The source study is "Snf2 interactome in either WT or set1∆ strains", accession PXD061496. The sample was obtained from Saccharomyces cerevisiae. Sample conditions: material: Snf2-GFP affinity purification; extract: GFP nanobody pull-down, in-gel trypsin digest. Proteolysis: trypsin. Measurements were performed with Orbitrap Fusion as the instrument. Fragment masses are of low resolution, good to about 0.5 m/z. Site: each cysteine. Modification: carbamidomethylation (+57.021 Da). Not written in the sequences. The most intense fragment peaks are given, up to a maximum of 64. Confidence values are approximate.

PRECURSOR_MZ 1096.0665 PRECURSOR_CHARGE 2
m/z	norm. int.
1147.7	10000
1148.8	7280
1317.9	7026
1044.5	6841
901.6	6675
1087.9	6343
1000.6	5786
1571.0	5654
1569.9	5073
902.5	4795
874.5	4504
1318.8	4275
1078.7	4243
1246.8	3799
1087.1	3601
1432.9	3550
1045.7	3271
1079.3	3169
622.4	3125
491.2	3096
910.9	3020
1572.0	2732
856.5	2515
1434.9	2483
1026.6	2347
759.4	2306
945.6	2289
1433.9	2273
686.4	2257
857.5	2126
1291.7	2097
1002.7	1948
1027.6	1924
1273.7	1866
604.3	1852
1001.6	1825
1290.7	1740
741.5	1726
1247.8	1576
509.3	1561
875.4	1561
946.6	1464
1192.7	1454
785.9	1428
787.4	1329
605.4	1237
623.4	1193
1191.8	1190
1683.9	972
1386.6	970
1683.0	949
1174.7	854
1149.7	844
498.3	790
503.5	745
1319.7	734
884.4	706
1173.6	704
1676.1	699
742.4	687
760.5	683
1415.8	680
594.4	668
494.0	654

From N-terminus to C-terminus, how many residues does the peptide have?
Length: 19 residues.

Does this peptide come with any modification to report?
No.

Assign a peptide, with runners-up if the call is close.
ELEHLHDAVFVNTGLQNVR
Confidence: 0.99

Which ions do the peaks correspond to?
686.4 (y6); 787.4 (y7); 901.6 (y8); 1000.6 (y9); 1147.7 (y10); 1246.8 (y11); 1317.9 (y12); 1432.9 (y13); 1569.9 (y14); 1683.0 (y15); 910.9 (y16^2); 509.3 (b4); 622.4 (b5); 759.4 (b6); 874.5 (b7); 945.6 (b8); 1044.5 (b9); 1191.8 (b10); 1290.7 (b11); 1676.1 (b15); 498.3 (y4-H2O); 884.4 (y8-NH3); 1415.8 (y13-NH3); 491.2 (b4-H2O); 604.3 (b5-H2O); 741.5 (b6-H2O); 856.5 (b7-H2O); 1026.6 (b9-H2O); 1173.6 (b10-H2O); 594.4 (a5); 1087.1 (p-H2O^2); 623.4 (b5+i); 760.5 (b6+i); 875.4 (b7+i); 902.5 (y8+i); 946.6 (b8+i); 1001.6 (y9+i); 1027.6 (b9-H2O+i); 1045.7 (b9+i); 1148.8 (y10+i); 1247.8 (y11+i); 1318.8 (y12+i); 1433.9 (y13+i); 1571.0 (y14+i); 1683.9 (y15+i)

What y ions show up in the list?
y6, y7, y8, y9, y10, y11, y12, y13, y14, y15 and y16.